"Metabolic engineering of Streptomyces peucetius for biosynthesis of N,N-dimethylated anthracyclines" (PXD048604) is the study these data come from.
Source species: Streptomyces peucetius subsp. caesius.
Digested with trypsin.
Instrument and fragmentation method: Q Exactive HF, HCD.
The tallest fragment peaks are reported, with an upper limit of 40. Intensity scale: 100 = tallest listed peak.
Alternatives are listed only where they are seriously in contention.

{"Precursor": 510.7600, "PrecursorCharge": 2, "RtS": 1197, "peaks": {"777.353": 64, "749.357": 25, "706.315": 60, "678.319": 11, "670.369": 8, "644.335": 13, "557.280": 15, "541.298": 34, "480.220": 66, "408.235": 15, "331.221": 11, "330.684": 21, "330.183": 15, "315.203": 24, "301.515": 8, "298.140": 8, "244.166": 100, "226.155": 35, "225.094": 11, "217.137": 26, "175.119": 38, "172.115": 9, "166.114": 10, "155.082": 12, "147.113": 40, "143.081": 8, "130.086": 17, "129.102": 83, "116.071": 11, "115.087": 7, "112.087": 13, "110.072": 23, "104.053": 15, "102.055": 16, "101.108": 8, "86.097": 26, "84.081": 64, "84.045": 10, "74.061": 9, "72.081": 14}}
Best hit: [Gln->pyro-Glu]-QPRDPEAPK, probability 0.99
PTMs: cyclisation to pyroglutamate on the N-terminus
Calculated monoisotopic mass: 1019.5036 Da
Matched intensity: 68%
Bonds covered: 4 of 8
Protein: DUF3043 domain-containing protein (OGH68_09525, A0ABY6I6W0)
Residues: 23-31
Taxon: Streptomyces peucetius
Observed mass: 1019.505 Da
Assigned peaks:
mz,ion
244.166,y2+
129.102,y1-H2O+
480.220,b4+
777.353,b7+
84.081,Imm-K-NH3
706.315,b6+
147.113,y1+
226.155,y2-H2O+
541.298,y5+
749.357,a7+
315.203,y3+
130.086,y1-NH3+
102.055,Imm-E
112.087,Imm-R-NH3
678.319,a6+
84.045,a1+
298.140,int PEA
101.108,Imm-K